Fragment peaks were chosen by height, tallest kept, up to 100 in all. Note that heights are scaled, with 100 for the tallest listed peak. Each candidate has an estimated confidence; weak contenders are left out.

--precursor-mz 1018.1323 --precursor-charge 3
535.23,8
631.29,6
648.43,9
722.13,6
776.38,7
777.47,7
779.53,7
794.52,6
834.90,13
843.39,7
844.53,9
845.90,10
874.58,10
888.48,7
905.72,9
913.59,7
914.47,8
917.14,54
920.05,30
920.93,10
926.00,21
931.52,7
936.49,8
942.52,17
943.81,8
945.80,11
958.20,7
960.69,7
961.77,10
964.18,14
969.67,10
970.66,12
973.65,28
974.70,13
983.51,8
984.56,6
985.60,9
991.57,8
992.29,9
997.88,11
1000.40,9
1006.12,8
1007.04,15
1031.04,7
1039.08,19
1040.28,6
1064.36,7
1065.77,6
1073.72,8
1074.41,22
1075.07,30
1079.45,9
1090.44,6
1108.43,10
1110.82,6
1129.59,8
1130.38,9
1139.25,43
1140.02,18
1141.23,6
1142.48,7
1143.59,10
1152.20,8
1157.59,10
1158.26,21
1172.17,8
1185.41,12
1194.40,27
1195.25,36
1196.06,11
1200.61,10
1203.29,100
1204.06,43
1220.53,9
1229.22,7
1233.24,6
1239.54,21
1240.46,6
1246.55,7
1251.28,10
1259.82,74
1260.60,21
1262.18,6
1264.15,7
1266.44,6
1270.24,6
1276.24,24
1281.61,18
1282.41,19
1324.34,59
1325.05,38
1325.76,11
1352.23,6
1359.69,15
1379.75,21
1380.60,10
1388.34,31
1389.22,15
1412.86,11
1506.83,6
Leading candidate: YNQEIQEAMIFENHYTQYTMETLR
Assignment confidence: 99%
Alternative assignments: nothing close
Modified residues: none; Calculated monoisotopic mass: 3051.3743 Da; Intensity explained: 36%; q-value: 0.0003; Observed mass: 3051.375 Da
Fragment ions:
- b4, 535.23
- b5, 648.43
- b6, 776.38
- y13++, 843.39
- b14++, 874.58
- y7, 913.59
- y14++, 917.14
- y22+++, 926.00
- y15++, 973.65
- y16++, 1039.08
- y17++, 1074.41
- b9-NH3, 1090.44
- y18++, 1139.25
- y9, 1142.48
- b18++, 1152.20
- y19++, 1203.29
- b10, 1220.53
- y20++, 1259.82
- y21++, 1324.34
- y22++, 1388.34

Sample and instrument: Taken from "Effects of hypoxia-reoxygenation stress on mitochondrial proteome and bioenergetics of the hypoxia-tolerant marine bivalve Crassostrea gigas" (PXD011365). Species: Magallana gigas. The sample: material: gill mitochondria; extract: phosphoprotein-enriched mitochondrial proteins. Digested with trypsin. Fragment tolerance: 0.5 m/z.